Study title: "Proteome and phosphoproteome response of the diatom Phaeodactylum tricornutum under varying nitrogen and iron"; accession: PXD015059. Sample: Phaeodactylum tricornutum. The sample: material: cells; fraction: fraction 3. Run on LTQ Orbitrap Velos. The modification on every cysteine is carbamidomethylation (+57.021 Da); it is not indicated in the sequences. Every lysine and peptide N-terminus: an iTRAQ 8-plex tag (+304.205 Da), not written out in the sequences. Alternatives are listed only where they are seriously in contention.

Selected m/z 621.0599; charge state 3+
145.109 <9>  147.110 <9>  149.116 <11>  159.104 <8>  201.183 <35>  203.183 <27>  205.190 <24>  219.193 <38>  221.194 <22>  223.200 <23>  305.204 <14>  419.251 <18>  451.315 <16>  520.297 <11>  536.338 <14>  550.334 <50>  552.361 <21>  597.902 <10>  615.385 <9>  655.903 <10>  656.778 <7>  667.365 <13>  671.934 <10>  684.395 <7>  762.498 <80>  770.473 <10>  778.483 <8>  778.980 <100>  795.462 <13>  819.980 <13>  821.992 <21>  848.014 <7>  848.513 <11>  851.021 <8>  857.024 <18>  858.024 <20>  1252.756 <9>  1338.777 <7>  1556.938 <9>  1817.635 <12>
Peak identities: 762.498 [y4] | 550.334 [b4++] | 552.361 [y2] | 419.251 [b1] | 451.315 [y1] | 667.365 [b3] | 520.297 [b2] | 597.902 [y5++] | 615.385 [prec-NH3+++]
Leading candidate: NTFKPLTK
Chance of being right: 99%
Mass error: -1.2 ppm | Bond coverage: 6 of 7 | Observed mass: 1860.158 Da